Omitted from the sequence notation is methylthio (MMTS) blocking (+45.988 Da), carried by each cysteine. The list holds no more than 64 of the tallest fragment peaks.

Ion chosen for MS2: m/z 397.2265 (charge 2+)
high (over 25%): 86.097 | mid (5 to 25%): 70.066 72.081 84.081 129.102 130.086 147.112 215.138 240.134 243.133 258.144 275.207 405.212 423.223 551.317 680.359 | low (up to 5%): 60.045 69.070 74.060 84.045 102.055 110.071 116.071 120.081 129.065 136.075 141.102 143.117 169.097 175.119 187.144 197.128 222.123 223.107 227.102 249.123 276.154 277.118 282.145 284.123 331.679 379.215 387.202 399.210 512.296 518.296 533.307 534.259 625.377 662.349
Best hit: LAGYLEK (0.60)
Assigned peaks:
m/z 84.045: Imm-E-H2O
m/z 84.081: Imm-K-NH3
m/z 86.097: Imm-L/I
m/z 102.055: Imm-E
m/z 129.065: internal AG
m/z 129.102: y1-H2O
m/z 130.086: y1-NH3
m/z 136.075: Imm-Y
m/z 147.112: y1
m/z 215.138: internal LE-CO
m/z 243.133: internal LE
m/z 258.144: y2-H2O
m/z 276.154: y2
m/z 331.679: y6-H2O^2+
m/z 387.202: b4-H2O
m/z 405.212: b4
m/z 518.296: b5
m/z 662.349: y6-H2O
m/z 680.359: y6

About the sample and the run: The sample analysed here came from Saccharomyces cerevisiae. Conditions of this sample: material: whole cell lysate, affinity pulldown eluate; medium: YPD; time: mid-exponential phase. Digested with trypsin. Acquisition was done on Q Exactive.